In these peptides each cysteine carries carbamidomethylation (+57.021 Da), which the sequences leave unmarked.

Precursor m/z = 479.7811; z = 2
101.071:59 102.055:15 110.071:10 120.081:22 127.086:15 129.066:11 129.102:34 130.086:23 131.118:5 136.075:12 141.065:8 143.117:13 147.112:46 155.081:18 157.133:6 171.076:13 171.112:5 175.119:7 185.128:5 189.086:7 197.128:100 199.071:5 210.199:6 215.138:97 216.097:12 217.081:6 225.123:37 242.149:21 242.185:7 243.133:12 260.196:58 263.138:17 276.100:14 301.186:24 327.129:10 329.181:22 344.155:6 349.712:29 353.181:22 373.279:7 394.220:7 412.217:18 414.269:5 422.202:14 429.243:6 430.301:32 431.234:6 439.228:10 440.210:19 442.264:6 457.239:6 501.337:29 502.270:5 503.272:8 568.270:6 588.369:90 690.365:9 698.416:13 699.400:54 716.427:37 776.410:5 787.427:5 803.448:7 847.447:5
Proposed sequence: ELQSAGIIK
Conf.: 99%
Molecular formula: C42H75N11O14
Calculated monoisotopic mass: 957.5495 Da
Precursor error: -1.9 ppm
Explained intensity: 65%
Bond coverage: 7 of 8
Ions assigned: Imm-Q 101.071, a_1 102.055, internal AG 129.066, y_1-H2O 129.102, y_1-NH3 130.086, internal GI-CO 143.117, y_1 147.112, internal GI 171.112, a_2 215.138, internal QS 216.097, b_2-H2O 225.123, internal LQ 242.149, y_2-H2O 242.185, b_2 243.133, y_2 260.196, internal LQS 329.181, internal QSAG 344.155, y_7-H2O(2+) 349.712, b_3-H2O 353.181, y_3 373.279, y_4 430.301, b_4-H2O 440.210, y_5 501.337, b_6-H2O 568.270, y_6 588.369, y_7-H2O 698.416, y_7-NH3 699.400, y_7 716.427

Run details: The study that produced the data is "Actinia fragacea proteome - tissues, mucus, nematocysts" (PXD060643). The specimen is from Actinia fragacea. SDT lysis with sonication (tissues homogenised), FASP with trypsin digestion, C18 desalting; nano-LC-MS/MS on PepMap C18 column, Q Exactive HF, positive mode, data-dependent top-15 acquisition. Recorded for this sample: extract: SDT buffer protein extract, trypsin digest. Digestion enzyme: trypsin. Acquired on Q Exactive HF with HCD.